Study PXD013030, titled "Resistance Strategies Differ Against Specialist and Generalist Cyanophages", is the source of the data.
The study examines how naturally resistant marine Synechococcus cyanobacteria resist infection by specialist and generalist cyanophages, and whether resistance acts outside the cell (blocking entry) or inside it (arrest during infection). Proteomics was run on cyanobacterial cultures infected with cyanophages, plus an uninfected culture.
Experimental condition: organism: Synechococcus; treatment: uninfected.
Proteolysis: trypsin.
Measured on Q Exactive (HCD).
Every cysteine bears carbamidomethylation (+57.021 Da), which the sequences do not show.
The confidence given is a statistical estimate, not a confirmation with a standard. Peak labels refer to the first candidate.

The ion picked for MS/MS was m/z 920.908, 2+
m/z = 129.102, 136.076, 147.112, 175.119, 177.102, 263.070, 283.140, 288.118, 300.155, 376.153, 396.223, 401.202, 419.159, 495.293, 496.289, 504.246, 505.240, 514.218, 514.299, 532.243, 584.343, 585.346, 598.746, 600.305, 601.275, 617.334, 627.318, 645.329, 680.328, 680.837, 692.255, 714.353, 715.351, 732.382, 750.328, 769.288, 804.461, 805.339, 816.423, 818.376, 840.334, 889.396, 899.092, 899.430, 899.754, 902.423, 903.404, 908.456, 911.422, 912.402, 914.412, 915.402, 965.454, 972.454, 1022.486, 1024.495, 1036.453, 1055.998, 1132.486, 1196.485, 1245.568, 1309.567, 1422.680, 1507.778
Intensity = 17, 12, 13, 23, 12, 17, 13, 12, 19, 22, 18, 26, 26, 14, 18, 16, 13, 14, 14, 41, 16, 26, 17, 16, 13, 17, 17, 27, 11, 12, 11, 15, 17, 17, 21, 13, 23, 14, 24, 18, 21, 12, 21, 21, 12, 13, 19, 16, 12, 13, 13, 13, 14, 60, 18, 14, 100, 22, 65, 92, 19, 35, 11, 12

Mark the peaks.
175.119 is y1 +R; 840.334 is y7; 1036.453 is y9 +PV; 1196.485 is y10 +C; 598.746 is y10 2+; 1309.567 is y11 +I; 419.159 is b4; 532.243 is b5 +L; 645.329 is b6 +I; 972.454 is y9-CH4SO; 1132.486 is y10-CH4SO; 1245.568 is y11-CH4SO; 627.318 is b6-H2O; 504.246 is a5; 617.334 is a6; 288.118 is int TGE; 300.155 is int GEL; 401.202 is int TGEL

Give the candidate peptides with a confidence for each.
MTGELICPVAM(ox)ENGM(ox)R (0.99)

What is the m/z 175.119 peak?
m/z 175.119 is identified as y1, representing the last residue (R), charge 1+.

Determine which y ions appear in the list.
y1, y7, y9, y10 and y11.

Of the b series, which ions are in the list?
b4, b5 and b6.